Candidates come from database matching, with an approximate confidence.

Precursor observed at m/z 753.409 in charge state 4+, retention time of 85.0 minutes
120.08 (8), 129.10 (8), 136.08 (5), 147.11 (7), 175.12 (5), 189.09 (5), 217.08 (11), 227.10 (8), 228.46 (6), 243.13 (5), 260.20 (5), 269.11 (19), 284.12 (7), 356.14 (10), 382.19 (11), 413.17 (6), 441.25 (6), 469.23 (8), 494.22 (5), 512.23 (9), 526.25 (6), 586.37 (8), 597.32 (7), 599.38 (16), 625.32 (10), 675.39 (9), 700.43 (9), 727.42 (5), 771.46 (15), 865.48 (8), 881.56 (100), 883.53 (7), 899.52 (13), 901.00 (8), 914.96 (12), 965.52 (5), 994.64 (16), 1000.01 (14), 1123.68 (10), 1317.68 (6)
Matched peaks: 147.11 [y1], 260.20 [y2], 599.38 [y5], 700.43 [y6], 771.46 [y7], 899.52 [y8], 269.11 [b2], 382.19 [b3], 1317.68 [b11], 914.96 [b16(2+)], 1000.01 [b18(2+)], 129.10 [y1-H2O]
Proposed peptides:
#1 MHITDMKLPHLPGLEDLGIQATPLELK, 90%
Modified residues: none | Elemental formula: C135H224N34O39S2 | Theoretical neutral mass: 3009.6031 Da | Intensity explained: 30% | From protein: NADH dehydrogenase [ubiquinone] 1 alpha subcomplex subunit 9, mitochondrial (NDUFA9, Q16795) | Measured neutral mass: 3009.607 Da | Order taken from the database: M1-H2, T4-L11, P12-D16, L17-G18, P23-E25
Probable second peptide in the scan: VGPEELPVVGQLLR, 2+, precursor 753.44. Ions: 175.12 [y1], 512.23 [b5], 586.37 [y5], 625.32 [b6], 881.56 [y8], 994.64 [y9], 1123.68 [y10]

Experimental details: Species: Homo sapiens. Recorded for this sample: strain: HEK-293T; material: nuclear extract; extract: mNeonGreen-Trap immunoprecipitation. The peptides come from proteins digested with trypsin. Setup: Orbitrap Exploris 480, HCD.